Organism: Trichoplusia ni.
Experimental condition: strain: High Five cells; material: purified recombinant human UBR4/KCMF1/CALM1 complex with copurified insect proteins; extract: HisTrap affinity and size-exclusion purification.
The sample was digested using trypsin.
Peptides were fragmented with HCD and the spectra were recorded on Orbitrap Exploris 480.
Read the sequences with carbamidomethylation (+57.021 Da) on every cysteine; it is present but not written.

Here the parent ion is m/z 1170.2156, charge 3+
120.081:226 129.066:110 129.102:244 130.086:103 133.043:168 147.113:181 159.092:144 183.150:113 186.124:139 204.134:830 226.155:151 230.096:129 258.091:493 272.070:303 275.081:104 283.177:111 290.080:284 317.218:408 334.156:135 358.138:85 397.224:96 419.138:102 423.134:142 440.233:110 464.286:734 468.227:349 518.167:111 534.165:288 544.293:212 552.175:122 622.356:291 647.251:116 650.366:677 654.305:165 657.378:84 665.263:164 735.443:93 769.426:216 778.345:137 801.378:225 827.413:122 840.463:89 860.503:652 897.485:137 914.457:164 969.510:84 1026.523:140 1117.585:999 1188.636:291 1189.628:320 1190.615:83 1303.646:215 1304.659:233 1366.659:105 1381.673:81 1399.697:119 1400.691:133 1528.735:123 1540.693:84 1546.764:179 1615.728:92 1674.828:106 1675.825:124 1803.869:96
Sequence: ECFDLLGPKPELFQECNQDAPCPIWFIGK
Confidence: near certain
Molecular formula: C159H234N38O46S3 | Error: -1.5 ppm | Matched intensity: 83% | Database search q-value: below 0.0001 | Protein: Hemolin (LOC113507179, A0A7E5WY89) | Position in protein: 443-471 | Precursor neutral mass: 3507.625 Da
Fragment annotation: {"y1": 147.11, "y2": 204.13, "y3": 317.22, "y4": 464.29, "y5": 650.37, "y7": 860.50, "y9": 1117.59, "y10": 1188.64, "y11": 1303.65, "b2": 290.08, "b4": 552.18, "b5": 665.26, "b6": 778.35, "b12": 1399.70, "b13": 1546.76, "b14": 1674.83, "b15": 1803.87, "y1-H2O": 129.10, "y1-NH3": 130.09, "y2-H2O": 186.12, "b2-H2O": 272.07, "b3-H2O": 419.14, "b4-H2O": 534.17, "b5-H2O": 647.25, "b12-H2O": 1381.67, "b13-H2O": 1528.74, "internal-PK": 226.16, "internal-PC-CO": 230.10, "internal-PC": 258.09, "internal-CN": 275.08, "internal-GPK": 283.18, "internal-WF": 334.16, "internal-NQD": 358.14, "internal-PIW": 397.22, "internal-CFD": 423.13, "internal-PCPI": 468.23, "internal-CNQD": 518.17, "internal-PIWF": 544.29, "internal-PCPIW": 654.31, "internal-PIWFI": 657.38, "internal-PCPIWF": 801.38, "imm(F)": 120.08, "imm(C(cam))": 133.04, "imm(W)": 159.09, "y11 isotope": 1304.66, "b12 isotope": 1400.69, "b14 isotope": 1675.83}